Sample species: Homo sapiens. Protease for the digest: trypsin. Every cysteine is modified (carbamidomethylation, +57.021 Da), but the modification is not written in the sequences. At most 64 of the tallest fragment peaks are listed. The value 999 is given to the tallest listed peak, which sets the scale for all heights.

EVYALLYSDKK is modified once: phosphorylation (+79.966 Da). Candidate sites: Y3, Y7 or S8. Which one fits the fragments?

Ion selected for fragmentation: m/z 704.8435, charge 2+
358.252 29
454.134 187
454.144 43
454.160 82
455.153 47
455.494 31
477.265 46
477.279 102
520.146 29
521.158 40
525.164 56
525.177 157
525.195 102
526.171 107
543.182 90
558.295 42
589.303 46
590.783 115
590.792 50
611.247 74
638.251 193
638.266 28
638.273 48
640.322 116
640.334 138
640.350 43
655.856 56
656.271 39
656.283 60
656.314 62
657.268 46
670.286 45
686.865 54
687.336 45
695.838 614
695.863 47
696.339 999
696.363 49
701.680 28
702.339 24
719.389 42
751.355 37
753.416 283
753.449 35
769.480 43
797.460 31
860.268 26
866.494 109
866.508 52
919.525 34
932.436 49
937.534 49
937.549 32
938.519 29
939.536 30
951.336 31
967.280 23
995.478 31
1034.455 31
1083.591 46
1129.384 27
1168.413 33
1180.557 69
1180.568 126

Fits Y3, not Y7: y5 at 640.334, y6 at 753.416 and y7 at 866.494. Ion(s) y5 at 640.334, y6 at 753.416 and y7 at 866.494: match for Y3, no match for S8. Y3 is the site: EVY[+79.9663]ALLYSDKK.

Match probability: 99%
Fragment matches: [(696.339, "p-NH3++"), (695.838, "p-H2O++"), (753.416, "y6"), (454.134, "b3-H2O"), (525.177, "b4-H2O"), (640.334, "y5"), (1180.568, "y9"), (640.322, "y10++"), (590.783, "y9++"), (866.494, "y7"), (543.182, "b4"), (655.856, "p-H3PO4++"), (937.534, "y8"), (477.265, "y4"), (656.271, "b5"), (751.355, "b6-H2O"), (919.525, "y8-H2O"), (638.266, "b5-H2O")]